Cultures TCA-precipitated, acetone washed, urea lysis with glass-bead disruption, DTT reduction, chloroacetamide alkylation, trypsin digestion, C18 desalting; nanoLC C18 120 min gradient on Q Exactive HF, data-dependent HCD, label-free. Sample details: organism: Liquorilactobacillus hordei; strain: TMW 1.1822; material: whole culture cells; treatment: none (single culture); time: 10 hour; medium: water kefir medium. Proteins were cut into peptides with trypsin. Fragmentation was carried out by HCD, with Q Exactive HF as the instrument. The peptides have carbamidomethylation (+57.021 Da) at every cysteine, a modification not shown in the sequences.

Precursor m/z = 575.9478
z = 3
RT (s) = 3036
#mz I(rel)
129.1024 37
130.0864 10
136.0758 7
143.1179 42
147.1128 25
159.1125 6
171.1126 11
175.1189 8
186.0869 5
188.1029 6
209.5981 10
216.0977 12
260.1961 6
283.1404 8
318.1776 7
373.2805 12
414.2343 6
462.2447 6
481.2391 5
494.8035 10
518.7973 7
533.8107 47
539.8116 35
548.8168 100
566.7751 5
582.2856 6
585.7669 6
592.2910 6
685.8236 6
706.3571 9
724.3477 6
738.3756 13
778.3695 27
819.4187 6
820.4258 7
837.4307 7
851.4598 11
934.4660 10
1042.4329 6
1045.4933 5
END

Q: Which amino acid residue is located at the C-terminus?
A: K, lysine.

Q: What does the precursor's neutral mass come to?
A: 1724.822 Da, where the mass equals 3 times (m/z − 1.00728).

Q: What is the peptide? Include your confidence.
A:
* GLGQSLKDESETYGNK, probability 0.99

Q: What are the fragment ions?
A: 147.1128: y1 +K, 318.1776: y3 +GN, 481.2391: y4 +Y, 582.2856: y5 +T, 1042.4329: y9, 585.7669: y10++ +K, 685.8236: y12++ +SL, 778.3695: y14++ +GQ, 171.1126: b2 +GL, 129.1024: y1-H2O, 130.0864: y1-NH3, 724.3477: b14-H2O++, 143.1179: a2, 136.0758: Imm-Y

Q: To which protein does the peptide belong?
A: Amidase (BSQ49_01180, A0A3Q8CWX7, Liquorilactobacillus hordei), residues 79 to 94.

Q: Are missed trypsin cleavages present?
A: Number missed: 1, directly after K7.

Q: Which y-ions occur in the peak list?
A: y1, y3, y4, y5, y9, y10, y12 and y14.